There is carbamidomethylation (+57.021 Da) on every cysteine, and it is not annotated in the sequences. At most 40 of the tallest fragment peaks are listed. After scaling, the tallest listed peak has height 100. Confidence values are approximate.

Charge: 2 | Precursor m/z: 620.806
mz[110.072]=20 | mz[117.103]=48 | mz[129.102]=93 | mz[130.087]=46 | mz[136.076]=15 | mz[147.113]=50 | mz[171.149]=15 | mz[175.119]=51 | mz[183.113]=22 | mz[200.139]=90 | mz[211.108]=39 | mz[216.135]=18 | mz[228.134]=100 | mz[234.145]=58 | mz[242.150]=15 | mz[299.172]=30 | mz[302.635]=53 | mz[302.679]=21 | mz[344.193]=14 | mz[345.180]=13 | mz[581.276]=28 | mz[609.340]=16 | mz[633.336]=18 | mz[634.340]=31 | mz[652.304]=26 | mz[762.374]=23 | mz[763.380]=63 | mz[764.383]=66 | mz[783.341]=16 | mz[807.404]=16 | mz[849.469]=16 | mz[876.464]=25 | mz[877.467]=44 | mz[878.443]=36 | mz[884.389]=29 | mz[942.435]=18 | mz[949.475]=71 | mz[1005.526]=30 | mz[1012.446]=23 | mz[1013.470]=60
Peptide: VQAADM[Oxidation]YSLAR
Assignment confidence: high
Monoisotopic mass: 1239.5918 Da
Backbone bonds with an ion: 4 of 10
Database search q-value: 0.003
Stretches of unproven order: V1-Q2, A4-M6, Y7-A10
Peaks accounted for:
136.076	imm. Y
175.119	y1
200.139	a2
211.108	b2-NH3
228.134	b2
299.172	b3
609.340	y5
807.404	y7-CH4SO
878.443	y8-CH4SO
942.435	y8
949.475	y9-CH4SO
1013.470	y9

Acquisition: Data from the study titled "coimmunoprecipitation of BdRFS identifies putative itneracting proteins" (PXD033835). The sample is from Brachypodium distachyon. The study looks for proteins that interact with the Brachypodium distachyon Regulator of Stress and Flowering protein (BdRFS) in healthy leaf tissue. An N-terminally His-SUMO-tagged BdRFS, truncated by its first 45 residues to make it soluble, was used as bait for co-immunoprecipitation, and the eluted proteins were identified by LC-MS/MS. Sample conditions: material: leaf; health: healthy; extract: co-immunoprecipitation eluate, in-gel trypsin digest. The protease used was trypsin. The mass spectrometer used was Q Exactive HF, with HCD as the fragmentation method.